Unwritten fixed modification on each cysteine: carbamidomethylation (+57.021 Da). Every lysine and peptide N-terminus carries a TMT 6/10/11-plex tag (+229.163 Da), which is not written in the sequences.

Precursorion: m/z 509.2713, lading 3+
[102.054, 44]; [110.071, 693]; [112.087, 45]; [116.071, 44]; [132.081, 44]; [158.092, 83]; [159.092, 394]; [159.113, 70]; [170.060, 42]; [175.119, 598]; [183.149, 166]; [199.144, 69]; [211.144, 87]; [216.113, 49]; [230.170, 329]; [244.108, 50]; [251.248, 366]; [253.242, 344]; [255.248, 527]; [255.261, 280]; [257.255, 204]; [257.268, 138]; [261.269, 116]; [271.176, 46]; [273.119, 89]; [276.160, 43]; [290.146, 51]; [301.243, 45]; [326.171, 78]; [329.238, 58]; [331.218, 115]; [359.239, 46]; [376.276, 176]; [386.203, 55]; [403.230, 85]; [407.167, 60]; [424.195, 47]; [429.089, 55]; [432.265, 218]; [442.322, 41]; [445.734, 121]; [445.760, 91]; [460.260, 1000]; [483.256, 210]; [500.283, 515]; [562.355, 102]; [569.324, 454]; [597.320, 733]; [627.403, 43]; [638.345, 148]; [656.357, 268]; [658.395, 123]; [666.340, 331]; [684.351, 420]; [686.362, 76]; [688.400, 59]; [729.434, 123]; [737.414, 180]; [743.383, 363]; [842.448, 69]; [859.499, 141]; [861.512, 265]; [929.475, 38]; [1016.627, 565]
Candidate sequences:
- TEHSVGWPLDR - confident, 99%
Error: +2.2 ppm
Explained intensity: 61%
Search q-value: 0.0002
Assigned peaks:
102.054	imm(E)
110.071	imm(H)
112.087	imm(R-NH3)
158.092	y(1)-NH3
159.092	imm(W)
175.119	y(1)
183.149	internal PL-CO
211.144	internal PL
216.113	internal GW-CO
230.170	whole tag
244.108	internal GW
273.119	y(2)-NH3
290.146	y(2)
326.171	internal PLD
331.218	b(1)
386.203	y(3)-NH3
403.230	y(3)
432.265	a(2)
460.260	b(2)
483.256	y(4)-NH3
500.283	y(4)
569.324	a(3)
597.320	b(3)
656.357	a(4)
666.340	b(4)-H2O
684.351	b(4)
686.362	y(5)
743.383	y(6)
842.448	y(7)

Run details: Taxon: Cyprinodon variegatus. Recorded for this sample: run type: fraction series; material: liver; sex: male; TMT mix: 5 ethinyl estradiol 100 ng/L pools and 5 solvent control (DMSO) pools; time: 7 days exposure. Digestion of the proteins employed trypsin. Acquisition instrument: LTQ Orbitrap Elite.